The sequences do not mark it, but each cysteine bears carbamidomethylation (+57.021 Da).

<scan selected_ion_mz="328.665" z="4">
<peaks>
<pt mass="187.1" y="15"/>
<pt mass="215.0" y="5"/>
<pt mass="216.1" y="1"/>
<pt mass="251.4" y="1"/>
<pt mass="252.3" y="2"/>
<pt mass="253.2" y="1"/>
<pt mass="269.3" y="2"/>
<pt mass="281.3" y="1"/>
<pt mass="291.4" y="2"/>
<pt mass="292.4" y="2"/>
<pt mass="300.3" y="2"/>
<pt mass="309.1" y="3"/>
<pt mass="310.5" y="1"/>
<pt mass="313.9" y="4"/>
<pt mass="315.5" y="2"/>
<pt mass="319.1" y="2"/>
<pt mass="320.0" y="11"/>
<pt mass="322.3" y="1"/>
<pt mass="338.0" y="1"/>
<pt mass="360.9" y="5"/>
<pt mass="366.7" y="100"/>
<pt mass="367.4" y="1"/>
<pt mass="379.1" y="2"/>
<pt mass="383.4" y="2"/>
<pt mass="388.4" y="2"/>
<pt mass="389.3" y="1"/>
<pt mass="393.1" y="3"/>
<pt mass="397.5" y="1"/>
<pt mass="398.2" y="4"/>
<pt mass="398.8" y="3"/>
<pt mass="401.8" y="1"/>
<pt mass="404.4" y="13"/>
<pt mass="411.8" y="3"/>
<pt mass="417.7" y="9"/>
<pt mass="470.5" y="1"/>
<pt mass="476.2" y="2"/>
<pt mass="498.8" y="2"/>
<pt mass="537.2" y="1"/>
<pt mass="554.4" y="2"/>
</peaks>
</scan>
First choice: TLTGHQHNFEK (0.95)
Modified residues: none; Molecular formula: C57H86N18O18; Share of listed intensity explained: 67%; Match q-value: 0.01; Measured neutral mass: 1310.631 Da
Annotation: {"269.3": "y4++", "366.7": "y9+++", "404.4": "y10+++", "215.0": "b2", "320.0": "b6++", "388.4": "b7++", "187.1": "a2 or b4++"}

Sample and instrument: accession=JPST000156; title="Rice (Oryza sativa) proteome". Sample organism: Oryza sativa. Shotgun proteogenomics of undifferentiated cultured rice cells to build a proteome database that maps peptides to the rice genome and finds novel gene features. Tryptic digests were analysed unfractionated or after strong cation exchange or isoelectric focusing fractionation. Sample conditions: material: undifferentiated cultured cells; extract: tryptic digest; fraction: IEF fraction 4. The proteins had been digested by trypsin. The mass spectrometer was LTQ Orbitrap. Expect fragment mass errors of up to 0.5 m/z.